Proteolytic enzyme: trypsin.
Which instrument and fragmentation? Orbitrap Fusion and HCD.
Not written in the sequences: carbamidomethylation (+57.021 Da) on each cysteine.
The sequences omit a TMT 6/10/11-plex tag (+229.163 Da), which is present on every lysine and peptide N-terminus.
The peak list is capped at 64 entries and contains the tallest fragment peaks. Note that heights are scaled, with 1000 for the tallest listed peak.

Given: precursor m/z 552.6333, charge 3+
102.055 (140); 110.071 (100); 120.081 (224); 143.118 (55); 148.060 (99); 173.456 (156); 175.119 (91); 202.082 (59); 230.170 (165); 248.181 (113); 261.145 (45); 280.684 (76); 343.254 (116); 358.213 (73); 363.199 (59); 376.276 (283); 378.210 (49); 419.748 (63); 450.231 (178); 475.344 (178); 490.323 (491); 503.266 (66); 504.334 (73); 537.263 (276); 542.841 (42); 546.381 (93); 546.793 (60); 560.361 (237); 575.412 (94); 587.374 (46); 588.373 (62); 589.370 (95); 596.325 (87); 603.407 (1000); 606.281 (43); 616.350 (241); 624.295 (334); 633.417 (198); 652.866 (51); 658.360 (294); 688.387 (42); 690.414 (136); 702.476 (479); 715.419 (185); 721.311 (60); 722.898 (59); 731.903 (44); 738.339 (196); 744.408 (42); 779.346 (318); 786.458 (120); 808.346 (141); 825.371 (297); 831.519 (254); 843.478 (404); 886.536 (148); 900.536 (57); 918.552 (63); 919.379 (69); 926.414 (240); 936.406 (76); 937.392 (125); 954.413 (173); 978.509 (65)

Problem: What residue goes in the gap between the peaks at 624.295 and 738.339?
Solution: Between the peaks lies a gap of 114.044, matching asparagine (N), for which the residue mass is 114.043.

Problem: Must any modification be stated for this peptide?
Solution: The answer is no.

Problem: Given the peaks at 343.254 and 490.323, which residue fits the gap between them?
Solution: Observed 147.069, residue mass 147.068, matched to phenylalanine (F).

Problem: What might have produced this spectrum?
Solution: LFIVESNSSSSTR
Match probability: 99%

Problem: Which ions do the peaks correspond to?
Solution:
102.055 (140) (immonium E); 110.071 (100) (?); 120.081 (224) (immonium F); 143.118 (55) (?); 148.060 (99) (?); 173.456 (156) (?); 175.119 (91) (y1); 202.082 (59) (int SN); 230.170 (165) (intact tag); 248.181 (113) (?); 261.145 (45) (?); 280.684 (76) (?); 343.254 (116) (b1); 358.213 (73) (?); 363.199 (59) (y3); 376.276 (283) (?); 378.210 (49) (?); 419.748 (63) (?); 450.231 (178) (y4); 475.344 (178) (?); 490.323 (491) (b2); 503.266 (66) (?); 504.334 (73) (?); 537.263 (276) (y5); 542.841 (42) (?); 546.381 (93) (?); 546.793 (60) (?); 560.361 (237) (?); 575.412 (94) (a3); 587.374 (46) (?); 588.373 (62) (?); 589.370 (95) (?); 596.325 (87) (?); 603.407 (1000) (b3); 606.281 (43) (y6-H2O); 616.350 (241) (?); 624.295 (334) (y6); 633.417 (198) (?); 652.866 (51) (?); 658.360 (294) (?); 688.387 (42) (?); 690.414 (136) (?); 702.476 (479) (b4); 715.419 (185) (?); 721.311 (60) (y7-NH3); 722.898 (59) (?); 731.903 (44) (?); 738.339 (196) (y7); 744.408 (42) (?); 779.346 (318) (?); 786.458 (120) (?); 808.346 (141) (y8-NH3); 825.371 (297) (y8); 831.519 (254) (b5); 843.478 (404) (?); 886.536 (148) (?); 900.536 (57) (b6-H2O); 918.552 (63) (b6); 919.379 (69) (?); 926.414 (240) (?); 936.406 (76) (y9-H2O); 937.392 (125) (y9-NH3); 954.413 (173) (y9); 978.509 (65) (?)